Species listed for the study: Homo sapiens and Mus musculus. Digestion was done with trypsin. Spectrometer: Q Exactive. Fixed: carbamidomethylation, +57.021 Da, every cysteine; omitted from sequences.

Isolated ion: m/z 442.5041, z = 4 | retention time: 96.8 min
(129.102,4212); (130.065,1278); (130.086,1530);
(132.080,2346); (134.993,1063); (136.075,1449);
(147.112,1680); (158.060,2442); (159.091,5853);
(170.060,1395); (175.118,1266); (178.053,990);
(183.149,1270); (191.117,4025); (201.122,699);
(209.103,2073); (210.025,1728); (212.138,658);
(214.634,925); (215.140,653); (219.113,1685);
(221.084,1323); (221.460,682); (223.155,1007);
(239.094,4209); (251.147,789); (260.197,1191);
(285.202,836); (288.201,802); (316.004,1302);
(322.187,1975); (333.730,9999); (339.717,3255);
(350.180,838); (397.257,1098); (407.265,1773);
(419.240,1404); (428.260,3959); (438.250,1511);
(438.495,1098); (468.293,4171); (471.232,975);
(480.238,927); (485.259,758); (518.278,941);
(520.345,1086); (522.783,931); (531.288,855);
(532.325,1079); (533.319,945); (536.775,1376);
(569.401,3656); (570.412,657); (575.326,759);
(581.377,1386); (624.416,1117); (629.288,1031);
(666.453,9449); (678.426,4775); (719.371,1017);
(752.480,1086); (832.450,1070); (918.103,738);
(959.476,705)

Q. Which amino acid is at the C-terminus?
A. Lysine (K)

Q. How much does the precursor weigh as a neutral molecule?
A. 1765.987 Da, found by subtracting 1.00728 from the m/z and multiplying the difference by 4.

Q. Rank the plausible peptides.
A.
  WAGKKFEEIPIAHIK, probability 0.99

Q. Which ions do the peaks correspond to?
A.
- 129.102: y1-H2O
- 130.086: y1-NH3
- 147.112: y1
- 159.091: imm W
- 191.117: b5^3
- 260.197: y2
- 322.187: int. IAH
- 339.717: y6^2
- 397.257: y3
- 419.240: int. PIAH
- 438.250: prec-NH3^4
- 468.293: y4
- 480.238: b8-NH3^2
- 532.325: int. PIAHI
- 536.775: b9-NH3^2
- 581.377: y5
- 678.426: y6
- 959.476: b8-NH3

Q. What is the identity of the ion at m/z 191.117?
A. m/z 191.117 is b5^3: the first 5 residues (WAGKK), charge 3+.

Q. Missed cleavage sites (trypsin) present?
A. 2 missed, following K4 and K5.

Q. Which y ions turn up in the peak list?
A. y1, y2, y3, y4, y5 and y6.

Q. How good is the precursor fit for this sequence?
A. Calculation gives m/z 442.5043, hence an error of -0.4 ppm.